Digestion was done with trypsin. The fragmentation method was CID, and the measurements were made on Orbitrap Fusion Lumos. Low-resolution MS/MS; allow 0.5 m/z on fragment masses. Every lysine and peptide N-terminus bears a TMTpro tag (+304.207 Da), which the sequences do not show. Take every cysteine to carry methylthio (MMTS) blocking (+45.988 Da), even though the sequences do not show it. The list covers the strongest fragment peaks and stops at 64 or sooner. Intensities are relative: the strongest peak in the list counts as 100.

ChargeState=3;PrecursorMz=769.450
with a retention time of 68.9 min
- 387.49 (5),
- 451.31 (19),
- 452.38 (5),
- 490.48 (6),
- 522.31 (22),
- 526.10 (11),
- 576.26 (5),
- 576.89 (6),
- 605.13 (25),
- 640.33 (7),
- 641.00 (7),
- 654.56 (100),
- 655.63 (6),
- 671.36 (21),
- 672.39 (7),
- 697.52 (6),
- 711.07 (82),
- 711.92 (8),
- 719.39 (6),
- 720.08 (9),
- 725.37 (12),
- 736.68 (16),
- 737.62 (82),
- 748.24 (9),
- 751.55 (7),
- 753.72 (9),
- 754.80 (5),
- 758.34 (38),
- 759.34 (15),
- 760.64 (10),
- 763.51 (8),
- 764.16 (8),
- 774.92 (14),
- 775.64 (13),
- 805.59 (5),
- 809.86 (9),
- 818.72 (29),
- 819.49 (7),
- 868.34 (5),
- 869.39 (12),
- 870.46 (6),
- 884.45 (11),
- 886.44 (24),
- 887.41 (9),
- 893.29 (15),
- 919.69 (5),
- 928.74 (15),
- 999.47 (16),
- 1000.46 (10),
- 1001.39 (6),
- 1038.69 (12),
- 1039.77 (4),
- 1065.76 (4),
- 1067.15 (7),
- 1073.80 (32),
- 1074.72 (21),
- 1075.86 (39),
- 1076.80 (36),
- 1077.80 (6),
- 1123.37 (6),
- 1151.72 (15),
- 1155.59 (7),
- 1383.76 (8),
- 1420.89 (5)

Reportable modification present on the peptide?
Modifications to report: none.

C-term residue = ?
K, that is, lysine.

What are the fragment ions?
y1 (451.31) | y1 M+1 (452.38) | b3(2+) (490.48) | y2 (522.31) | b4(2+) (526.10) | b5(2+) (576.26) | b6(2+) (605.13) | b7(2+) (654.56) | y3 (671.36) | y3 M+1 (672.39) | b8(2+) (711.07) | y11-H2O(2+) (720.08) | b1 (737.62) | y4 (758.34) | y4 M+1 (759.34) | precursor-H2O(3+) (763.51) | b9(2+) (774.92) | b10(2+) (818.72) | y5-H2O (868.34) | y5-NH3 (869.39) | y5-NH3 M+1 (870.46) | b11-NH3(2+) or b11-H2O(2+) (884.45) | y5 (886.44) | y5 M+1 (887.41) | b11(2+) (893.29) | b12-H2O(2+) (919.69) | b12(2+) (928.74) | y6 (999.47) | y6 M+1 (1000.46) | b5 (1151.72) | y8 (1155.59) | b8 (1420.89)

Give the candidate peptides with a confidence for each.
KIEATGVIQSCAK, probability 99%

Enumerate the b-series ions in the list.
b1, b3, b4, b5, b6, b7, b8, b9, b10, b11 and b12.

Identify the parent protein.
Pericentriolar material 1 protein (PCM1, Q15154), residues 1707 to 1719.

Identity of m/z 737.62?
The ion observed at m/z 737.62 is b1. It represents the first residue (K), charge 1+.